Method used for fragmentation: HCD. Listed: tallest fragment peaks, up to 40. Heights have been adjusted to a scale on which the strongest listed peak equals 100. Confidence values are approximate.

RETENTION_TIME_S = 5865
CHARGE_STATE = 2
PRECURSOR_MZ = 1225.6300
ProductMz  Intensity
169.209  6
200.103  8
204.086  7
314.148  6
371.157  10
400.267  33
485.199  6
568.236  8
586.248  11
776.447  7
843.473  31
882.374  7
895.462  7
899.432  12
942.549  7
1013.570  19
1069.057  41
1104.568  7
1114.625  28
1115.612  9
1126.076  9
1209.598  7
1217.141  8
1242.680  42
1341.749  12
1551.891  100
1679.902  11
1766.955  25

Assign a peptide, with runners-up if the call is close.
AQNPSGESQPLVQTAVTNIDRPK (prob. 99%)

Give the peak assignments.
200.103 (b2+) | 314.148 (b3+) | 371.157 (internal PSGE) | 400.267 (y3+) | 586.248 (internal PSGESQ) | 776.447 (y14++) | 843.473 (y7+) | 882.374 (b9-NH3+) | 942.549 (y8+) | 1013.570 (y9+) | 1069.057 (y20++) | 1114.625 (y10+) | 1126.076 (y21++) | 1217.141 (prec-NH3++) | 1242.680 (y11+) | 1341.749 (y12+) | 1551.891 (y14+) | 1766.955 (y16+)

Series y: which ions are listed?
y3, y7, y8, y9, y10, y11, y12, y14, y16, y20 and y21.

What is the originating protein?
Fibronectin (FN1, P02751), residues 1705 to 1727.